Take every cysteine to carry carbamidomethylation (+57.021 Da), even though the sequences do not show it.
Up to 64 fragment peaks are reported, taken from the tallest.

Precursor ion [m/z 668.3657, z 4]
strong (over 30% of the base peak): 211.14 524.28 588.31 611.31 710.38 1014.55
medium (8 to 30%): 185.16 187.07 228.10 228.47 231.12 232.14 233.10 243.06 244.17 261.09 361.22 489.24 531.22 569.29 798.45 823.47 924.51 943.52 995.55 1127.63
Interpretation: VLGTVDALLLAEVYAAGESPIVAADGR
How sure: 60%
Next best: something else (prob. 40%)
Annotated peaks:
y2	232.14
y5	489.24
y6	588.31
y8	798.45
a2	185.16
Probably mixed in: GSTATMVFDVATIVSYVSR/3 at m/z 668.68, with y4 524.28, y5 611.31, y6 710.38, y7 823.47, y8 924.51, y9 995.55

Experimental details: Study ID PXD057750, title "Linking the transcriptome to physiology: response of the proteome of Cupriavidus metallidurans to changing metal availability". Taxonomy: Cupriavidus metallidurans CH34. Recorded for this sample: medium: Tris-buffered mineral salt medium with sodium gluconate. Proteins were cut into peptides with trypsin. The instrument was Orbitrap Exploris 480, and the fragmentation method was HCD.